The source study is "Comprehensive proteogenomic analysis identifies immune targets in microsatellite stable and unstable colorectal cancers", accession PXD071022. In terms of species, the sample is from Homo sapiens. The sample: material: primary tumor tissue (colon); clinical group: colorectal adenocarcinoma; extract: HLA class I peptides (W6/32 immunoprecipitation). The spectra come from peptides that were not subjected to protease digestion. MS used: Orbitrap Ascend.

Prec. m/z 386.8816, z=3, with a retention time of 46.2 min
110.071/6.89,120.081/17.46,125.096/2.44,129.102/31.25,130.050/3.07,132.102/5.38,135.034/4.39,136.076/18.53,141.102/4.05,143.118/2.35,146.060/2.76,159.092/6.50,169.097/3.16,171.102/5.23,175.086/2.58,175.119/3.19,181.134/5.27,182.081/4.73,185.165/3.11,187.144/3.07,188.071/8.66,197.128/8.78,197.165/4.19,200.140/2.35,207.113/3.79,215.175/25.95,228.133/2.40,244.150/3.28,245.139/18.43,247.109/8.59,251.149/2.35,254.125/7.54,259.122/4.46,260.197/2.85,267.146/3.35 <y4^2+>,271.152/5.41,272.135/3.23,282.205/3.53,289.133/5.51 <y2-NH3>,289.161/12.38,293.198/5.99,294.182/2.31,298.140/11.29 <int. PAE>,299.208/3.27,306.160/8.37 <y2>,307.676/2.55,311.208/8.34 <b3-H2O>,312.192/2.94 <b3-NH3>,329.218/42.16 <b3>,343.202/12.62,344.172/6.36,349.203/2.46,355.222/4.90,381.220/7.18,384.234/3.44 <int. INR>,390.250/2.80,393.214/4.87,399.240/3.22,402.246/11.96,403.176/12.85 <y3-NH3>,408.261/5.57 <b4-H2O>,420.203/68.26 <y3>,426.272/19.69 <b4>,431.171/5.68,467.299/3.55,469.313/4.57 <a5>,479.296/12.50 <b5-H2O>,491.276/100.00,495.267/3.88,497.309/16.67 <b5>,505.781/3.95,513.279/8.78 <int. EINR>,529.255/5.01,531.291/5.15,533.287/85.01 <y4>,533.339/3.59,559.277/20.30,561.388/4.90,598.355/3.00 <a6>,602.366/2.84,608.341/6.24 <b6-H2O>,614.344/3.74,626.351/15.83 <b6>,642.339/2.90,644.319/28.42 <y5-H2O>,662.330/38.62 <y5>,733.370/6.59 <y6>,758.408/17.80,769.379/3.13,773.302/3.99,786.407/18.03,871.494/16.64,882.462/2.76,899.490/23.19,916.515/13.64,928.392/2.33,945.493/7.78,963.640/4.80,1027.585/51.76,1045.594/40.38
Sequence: KSLPAEINRM (secure)
Molecular formula: C49H87N15O15S
Theoretical neutral mass: 1157.6227 Da
Precursor error: +0.3 ppm
Share of listed intensity explained: 37%
Cleavages seen: 6 of 9
Residues the ladder does not order: K1-L3, R9-M10